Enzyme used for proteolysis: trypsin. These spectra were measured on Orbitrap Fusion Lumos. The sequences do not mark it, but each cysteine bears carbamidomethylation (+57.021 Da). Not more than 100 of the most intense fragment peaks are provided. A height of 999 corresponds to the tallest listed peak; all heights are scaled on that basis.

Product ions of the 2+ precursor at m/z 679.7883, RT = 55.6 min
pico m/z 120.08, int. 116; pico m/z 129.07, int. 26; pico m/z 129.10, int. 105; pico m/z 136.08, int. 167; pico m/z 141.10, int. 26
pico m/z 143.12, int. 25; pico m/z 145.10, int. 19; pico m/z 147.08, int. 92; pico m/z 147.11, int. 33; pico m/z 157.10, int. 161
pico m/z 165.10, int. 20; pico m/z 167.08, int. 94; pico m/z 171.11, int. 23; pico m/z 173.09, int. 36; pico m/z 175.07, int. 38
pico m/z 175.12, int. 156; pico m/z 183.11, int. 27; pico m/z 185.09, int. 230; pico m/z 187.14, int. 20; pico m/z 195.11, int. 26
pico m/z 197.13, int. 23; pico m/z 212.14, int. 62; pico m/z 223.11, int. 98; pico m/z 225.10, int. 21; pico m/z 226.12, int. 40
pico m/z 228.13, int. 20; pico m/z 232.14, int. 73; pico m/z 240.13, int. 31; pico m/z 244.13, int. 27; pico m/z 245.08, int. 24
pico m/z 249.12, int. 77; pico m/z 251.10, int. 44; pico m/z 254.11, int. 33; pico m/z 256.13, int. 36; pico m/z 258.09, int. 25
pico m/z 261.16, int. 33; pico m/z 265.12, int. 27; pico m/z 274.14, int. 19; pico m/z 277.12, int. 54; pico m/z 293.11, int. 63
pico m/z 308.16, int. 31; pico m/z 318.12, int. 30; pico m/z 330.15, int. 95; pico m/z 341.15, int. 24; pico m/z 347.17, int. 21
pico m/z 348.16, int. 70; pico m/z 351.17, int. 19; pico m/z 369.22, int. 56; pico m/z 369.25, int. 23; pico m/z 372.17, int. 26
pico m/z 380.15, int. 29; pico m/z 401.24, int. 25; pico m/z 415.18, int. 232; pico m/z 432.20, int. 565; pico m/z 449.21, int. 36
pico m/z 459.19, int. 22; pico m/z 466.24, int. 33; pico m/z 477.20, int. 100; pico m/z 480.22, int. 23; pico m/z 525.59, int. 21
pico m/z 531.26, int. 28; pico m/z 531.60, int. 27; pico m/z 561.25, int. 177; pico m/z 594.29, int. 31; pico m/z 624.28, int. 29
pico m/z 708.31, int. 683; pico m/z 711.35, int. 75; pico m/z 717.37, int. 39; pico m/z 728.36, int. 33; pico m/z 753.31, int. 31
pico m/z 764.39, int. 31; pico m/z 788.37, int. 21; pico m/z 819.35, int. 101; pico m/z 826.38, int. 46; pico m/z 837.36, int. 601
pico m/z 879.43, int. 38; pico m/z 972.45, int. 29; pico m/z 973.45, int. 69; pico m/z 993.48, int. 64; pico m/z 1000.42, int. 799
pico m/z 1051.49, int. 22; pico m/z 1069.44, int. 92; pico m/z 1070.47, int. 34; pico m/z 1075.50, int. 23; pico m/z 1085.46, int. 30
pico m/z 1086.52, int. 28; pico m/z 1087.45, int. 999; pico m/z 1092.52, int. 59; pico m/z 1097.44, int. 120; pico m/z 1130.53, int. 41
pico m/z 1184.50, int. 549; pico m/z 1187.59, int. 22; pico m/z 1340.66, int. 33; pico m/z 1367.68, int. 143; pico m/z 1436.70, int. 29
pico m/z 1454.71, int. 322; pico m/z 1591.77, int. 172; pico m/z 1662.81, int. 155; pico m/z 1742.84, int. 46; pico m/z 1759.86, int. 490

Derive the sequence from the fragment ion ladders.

The precursor ion at m/z 679.7883 carries charge 2+, so its neutral mass is 1357.562 Da.

y series (read from the C-terminus; start 19.018, water plus a proton):
y1 175.12: +156.10 = R
y3 432.20: +257.08 = tentatively C(+57.02) + P, order unknown
y4 561.25: +129.05 = E
y5 708.31: +147.06 = F
y6 837.36: +129.05 = E
y7 1000.42: +163.06 = Y
y8 1087.45: +87.03 = S
y9 1184.50: +97.05 = P
The whole peptide (MH+) lies 174.07 above the last y ion, matching possibly S + S

That gives <gap 174.07>PSYEFE<gap 257.08>R; these steps do not settle the rest.

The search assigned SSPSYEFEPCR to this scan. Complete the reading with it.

174.07 = SS (calculated 174.064)
257.08 = PC(cam) (calculated 257.083)
Its calculated mass is 1357.561 Da, and the precursor gives 1357.562.

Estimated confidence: almost certain, 99%
Matched peaks: 1087.45 (y8), 1000.42 (y7), 708.31 (y5), 837.36 (y6), 432.20 (y3), 1184.50 (y9), 415.18 (y3-NH3), 185.09 (internal SP), 561.25 (y4), 136.08 (imm Y), 157.10 (internal SP-CO), 175.12 (y1), 819.35 (y6-H2O), 477.20 (internal PSYE), 223.11 (internal SY-CO), 330.15 (internal PSY-H2O), 167.08 (internal SP-H2O), 1069.44 (y8-H2O), 147.08 (a2), 249.12 (internal EF-CO), 348.16 (internal PSY), 293.11 (internal YE), 277.12 (internal EF), 251.10 (internal SY), 175.07 (b2), 254.11 (b3-H2O), 753.31 (internal PSYEFE), 318.12 (y2-NH3), 380.15 (internal SYE), 265.12 (internal YE-CO), 244.13 (a3), 258.09 (internal PC), 341.15 (b4-H2O)